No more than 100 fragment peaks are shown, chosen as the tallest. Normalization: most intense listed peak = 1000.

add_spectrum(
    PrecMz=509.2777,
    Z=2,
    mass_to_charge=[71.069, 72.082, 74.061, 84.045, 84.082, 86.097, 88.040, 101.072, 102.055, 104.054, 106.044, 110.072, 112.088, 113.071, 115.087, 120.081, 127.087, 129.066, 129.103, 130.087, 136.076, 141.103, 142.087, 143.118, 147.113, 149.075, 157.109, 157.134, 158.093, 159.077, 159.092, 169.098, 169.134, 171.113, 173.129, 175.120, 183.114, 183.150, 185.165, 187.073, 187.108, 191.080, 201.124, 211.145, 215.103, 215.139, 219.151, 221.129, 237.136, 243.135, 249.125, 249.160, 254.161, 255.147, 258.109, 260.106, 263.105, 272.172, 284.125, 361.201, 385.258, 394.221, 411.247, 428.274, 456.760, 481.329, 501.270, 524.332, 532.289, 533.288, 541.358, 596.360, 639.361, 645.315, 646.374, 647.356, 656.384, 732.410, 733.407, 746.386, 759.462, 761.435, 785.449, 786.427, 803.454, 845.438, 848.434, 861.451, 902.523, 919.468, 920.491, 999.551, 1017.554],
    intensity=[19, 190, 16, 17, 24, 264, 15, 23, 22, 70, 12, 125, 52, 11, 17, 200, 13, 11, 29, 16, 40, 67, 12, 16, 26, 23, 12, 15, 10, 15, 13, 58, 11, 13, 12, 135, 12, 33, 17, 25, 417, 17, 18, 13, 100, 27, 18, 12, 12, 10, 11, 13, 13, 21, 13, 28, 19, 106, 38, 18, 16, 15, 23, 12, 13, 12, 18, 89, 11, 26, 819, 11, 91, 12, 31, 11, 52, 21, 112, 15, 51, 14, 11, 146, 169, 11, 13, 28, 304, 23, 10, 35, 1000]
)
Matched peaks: 72.082 imm V; 86.097 imm L/I; 88.040 a1; 112.088 imm R-NH3; 120.081 imm F; 157.109 y1-H2O; 158.093 y1-NH3; 175.120 y1; 187.108 a2; 215.103 b2; 254.161 y2-H2O; 255.147 y2-NH3; 263.105 int. FD; 272.172 y2; 411.247 y3-NH3; 428.274 y3; 524.332 y4-NH3; 532.289 int. FDLR; 541.358 y4; 639.361 y5-NH3; 656.384 y5; 746.386 b6; 785.449 y6-H2O; 786.427 y6-NH3; 803.454 y6; 902.523 y7; 1017.554 parent
Leading candidate: DVFDLRPR, probability 0.99
PTMs: none
Calculated mass: 1016.5403 Da
Explained intensity: 73%
Bonds covered: 7 of 7
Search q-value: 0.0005
From protein: ABC transporter ATP-binding protein YlmA (ylmA2, A0ABY3Z927)
Residues: 78-85
Precursor neutral mass: 1016.541 Da
Termini: one end was not made by the enzyme
Order taken from the database: none

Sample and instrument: The material is from Streptomyces rimosus subsp. rimosus. Sample details: material: cells. Enzyme: trypsin. Note that the instrument was Q Exactive HF. Fragments with a clear isotope pattern were recalculated as singly charged ions.